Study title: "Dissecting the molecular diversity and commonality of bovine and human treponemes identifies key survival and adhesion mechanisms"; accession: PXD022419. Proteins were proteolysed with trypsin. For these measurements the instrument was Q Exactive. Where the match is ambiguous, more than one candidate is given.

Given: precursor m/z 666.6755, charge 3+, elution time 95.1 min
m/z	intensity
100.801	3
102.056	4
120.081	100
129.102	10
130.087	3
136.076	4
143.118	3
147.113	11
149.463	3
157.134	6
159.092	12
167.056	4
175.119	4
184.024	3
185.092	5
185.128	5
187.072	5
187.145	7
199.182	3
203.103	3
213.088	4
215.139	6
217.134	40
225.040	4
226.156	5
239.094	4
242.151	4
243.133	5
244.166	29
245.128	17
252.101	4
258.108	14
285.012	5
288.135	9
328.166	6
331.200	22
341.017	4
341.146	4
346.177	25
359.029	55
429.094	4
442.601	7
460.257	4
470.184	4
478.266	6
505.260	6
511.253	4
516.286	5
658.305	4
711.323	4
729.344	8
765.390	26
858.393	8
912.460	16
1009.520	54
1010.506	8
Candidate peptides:
#1 AGLETGEAFIPFTWFSPK 99%
Elemental formula: C97H136N20O26; Precursor mass error: +5.6 ppm; Cleavages seen: 10 of 17; Protein match: Uncharacterized protein (HMPREF9195_01286, A0AA87NUP3); Location: 56-73; Neutral mass: 1997.005 Da
Marked peaks:
E immonium: 102.056
F immonium: 120.081
y1-H2O: 129.102
y1-NH3: 130.087
y1: 147.113
W immonium: 159.092
internal SP: 185.092
internal GE: 187.072
internal LE-CO: 215.139
internal PF-CO: 217.134
y2-H2O: 226.156
b3: 242.151
internal LE: 243.133
y2: 244.166
internal PF: 245.128
internal GEA: 258.108
internal TW: 288.135
internal PFT-H2O: 328.166
y3: 331.200
internal PFT: 346.177
y4-H2O: 460.257
y4: 478.266
y8 2+: 505.260
b6-H2O: 511.253
b7: 658.305
b8-H2O: 711.323
b8: 729.344
y6: 765.390
b9-H2O: 858.393
y7: 912.460
y8: 1009.520